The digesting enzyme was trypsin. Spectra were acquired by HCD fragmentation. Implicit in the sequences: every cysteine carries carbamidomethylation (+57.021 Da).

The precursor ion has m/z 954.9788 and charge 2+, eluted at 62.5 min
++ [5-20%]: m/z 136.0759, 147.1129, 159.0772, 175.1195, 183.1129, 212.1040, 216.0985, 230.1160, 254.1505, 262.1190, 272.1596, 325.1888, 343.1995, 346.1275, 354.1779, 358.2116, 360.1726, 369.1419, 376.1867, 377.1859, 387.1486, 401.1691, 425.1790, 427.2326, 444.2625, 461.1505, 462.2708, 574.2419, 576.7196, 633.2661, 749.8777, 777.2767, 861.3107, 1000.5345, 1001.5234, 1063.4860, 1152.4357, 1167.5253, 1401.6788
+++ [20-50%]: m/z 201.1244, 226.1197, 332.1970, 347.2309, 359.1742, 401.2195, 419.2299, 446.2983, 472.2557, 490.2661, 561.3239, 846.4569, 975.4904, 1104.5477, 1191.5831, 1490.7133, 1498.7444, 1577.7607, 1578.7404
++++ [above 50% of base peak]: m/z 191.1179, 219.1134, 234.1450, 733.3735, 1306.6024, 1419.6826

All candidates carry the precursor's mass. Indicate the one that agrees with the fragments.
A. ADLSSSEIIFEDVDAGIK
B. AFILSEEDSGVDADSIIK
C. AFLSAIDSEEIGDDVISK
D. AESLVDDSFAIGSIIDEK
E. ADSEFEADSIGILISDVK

C = AFLSAIDSEEIGDDVISK. Count of matched b and y ions: 1 for A, 4 for B, 19 for C, 1 for D and 2 for E.

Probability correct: 99%
Peak annotations: y(1) 147.1129, internal SA 159.0772, internal LS-H2O 183.1129, a(2) 191.1179, internal LS 201.1244, b(2) 219.1134, y(2) 234.1450, internal LSA-H2O 254.1505, internal LSA 272.1596, b(3) 332.1970, internal SEE 346.1275, y(3) 347.2309, internal GDDV 387.1486, internal IGDD 401.1691, b(4)-H2O 401.2195, b(4) 419.2299, y(4) 446.2983, internal DSEE 461.1505, a(5) 462.2708, b(5)-H2O 472.2557, b(5) 490.2661, y(5) 561.3239, y(7) 733.3735, y(8) 846.4569, y(9) 975.4904, b(10) 1063.4860, y(10) 1104.5477, y(11) 1191.5831, y(12) 1306.6024, y(13)-H2O 1401.6788, y(13) 1419.6826, y(14) 1490.7133, y(15) 1577.7607